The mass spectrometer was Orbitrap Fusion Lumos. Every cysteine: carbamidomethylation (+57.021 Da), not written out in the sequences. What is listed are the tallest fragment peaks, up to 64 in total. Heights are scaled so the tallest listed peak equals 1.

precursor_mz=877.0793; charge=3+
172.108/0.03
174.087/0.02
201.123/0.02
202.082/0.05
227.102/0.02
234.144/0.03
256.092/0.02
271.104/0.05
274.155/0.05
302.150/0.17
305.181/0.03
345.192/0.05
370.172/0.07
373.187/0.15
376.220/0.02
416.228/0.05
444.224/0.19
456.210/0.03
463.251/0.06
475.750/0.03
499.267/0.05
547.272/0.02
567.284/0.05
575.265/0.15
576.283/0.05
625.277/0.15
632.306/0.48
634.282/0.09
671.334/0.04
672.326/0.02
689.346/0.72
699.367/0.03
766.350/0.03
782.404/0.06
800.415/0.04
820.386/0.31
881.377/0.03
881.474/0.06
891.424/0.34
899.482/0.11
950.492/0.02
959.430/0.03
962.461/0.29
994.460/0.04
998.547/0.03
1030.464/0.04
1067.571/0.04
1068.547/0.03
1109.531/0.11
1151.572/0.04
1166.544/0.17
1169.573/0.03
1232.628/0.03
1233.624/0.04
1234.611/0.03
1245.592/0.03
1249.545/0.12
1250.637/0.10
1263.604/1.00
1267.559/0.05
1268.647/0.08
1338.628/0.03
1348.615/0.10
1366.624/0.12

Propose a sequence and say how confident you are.
NSS[Phospho]VGKIDLGDTVPGFAAMPESAASK
Match probability: 90%
Runners-up: NS[Phospho]SVGKIDLGDTVPGFAAMPESAASK (confidence 10%)
Localization is not certain.

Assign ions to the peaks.
a2 174.087, int(TV) 201.123, b2 202.082, int(PE) 227.102, y2 234.144, b3-98 271.104, int(PGF) 302.150, y3 305.181, b4-98 370.172, int(PGFA) 373.187, y4 376.220, int(PGFAA) 444.224, int(PESAA) 456.210, y5 463.251, y6-17 575.265, b12-18^2 625.277, y13^2 632.306, b12^2 634.282, y7-18 671.334, y7-17 672.326, y7 689.346, b7 766.350, y8 820.386, b8 881.377, y9 891.424, y10 962.461, b9 994.460, y11 1109.531, b12-98 1169.573, y13-18 1245.592, b12-18 1249.545, y13 1263.604, b12 1267.559, b13-98 1268.647, a13 1338.628, b13-18 1348.615, b13 1366.624

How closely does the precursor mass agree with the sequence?
The computed m/z is 877.0787; the error is therefore +0.7 ppm.

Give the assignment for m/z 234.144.
Ion y2 is the peak at m/z 234.144: the last 2 residues (SK), charge 1+.

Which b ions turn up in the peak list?
b2, b7, b8, b9, b12 and b13.

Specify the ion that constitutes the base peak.
The identity of the m/z 1263.604 peak is y13: the last 13 residues (PGFAAMPESAASK), charge 1+.